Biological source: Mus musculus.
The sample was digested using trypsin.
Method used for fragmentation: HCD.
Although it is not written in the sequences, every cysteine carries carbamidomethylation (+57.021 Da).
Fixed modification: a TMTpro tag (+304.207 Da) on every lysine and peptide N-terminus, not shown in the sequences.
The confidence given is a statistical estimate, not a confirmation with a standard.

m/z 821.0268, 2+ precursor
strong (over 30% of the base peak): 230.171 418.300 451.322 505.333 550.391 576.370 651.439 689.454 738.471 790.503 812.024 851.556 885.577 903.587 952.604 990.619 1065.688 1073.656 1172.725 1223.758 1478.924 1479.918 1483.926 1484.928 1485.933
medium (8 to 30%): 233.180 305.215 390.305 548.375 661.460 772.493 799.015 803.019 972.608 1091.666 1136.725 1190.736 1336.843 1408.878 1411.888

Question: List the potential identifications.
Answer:
1) LSALTLSTVK: almost certain

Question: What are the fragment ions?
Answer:
451.322 → y1
738.471 → y4
689.454 → b4
418.300 → b1
790.503 → b5
952.604 → y6
1223.758 → y9
576.370 → b3
812.024 → prec-H2O^2
903.587 → b6
851.556 → y5
1172.725 → b9-H2O
651.439 → y3
990.619 → b7
1073.656 → b8-H2O
505.333 → b2
550.391 → y2
885.577 → b6-H2O
1065.688 → y7
772.493 → b5-H2O
305.215 → whole tag
1136.725 → y8
390.305 → a1
1190.736 → b9
1091.666 → b8
972.608 → b7-H2O
661.460 → a4
548.375 → a3